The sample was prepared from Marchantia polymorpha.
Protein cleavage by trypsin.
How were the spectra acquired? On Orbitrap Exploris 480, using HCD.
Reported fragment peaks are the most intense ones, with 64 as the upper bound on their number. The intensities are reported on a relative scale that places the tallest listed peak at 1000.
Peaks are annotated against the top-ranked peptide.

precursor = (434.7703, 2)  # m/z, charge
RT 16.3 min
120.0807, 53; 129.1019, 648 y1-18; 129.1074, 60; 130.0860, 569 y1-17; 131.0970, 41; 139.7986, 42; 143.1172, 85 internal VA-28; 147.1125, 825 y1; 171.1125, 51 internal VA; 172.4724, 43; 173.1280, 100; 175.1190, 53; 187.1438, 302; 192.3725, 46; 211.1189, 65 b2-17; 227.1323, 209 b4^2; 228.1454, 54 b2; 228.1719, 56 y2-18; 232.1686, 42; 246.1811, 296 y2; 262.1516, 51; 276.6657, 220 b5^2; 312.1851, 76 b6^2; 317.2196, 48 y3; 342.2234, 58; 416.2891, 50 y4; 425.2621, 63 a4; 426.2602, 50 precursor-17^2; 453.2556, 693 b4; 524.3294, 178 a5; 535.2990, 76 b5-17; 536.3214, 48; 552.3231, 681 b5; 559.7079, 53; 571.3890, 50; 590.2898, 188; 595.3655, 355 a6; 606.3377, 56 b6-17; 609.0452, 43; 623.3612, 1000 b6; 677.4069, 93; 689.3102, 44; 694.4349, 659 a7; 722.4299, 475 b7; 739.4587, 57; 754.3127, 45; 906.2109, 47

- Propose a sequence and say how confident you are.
  RAPQVAVK 98%

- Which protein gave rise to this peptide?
  CP-type G domain-containing protein (Mp_6g19500, A0AAF6BTU2), residues 321 to 328 (other genes whose proteins hold it: 1).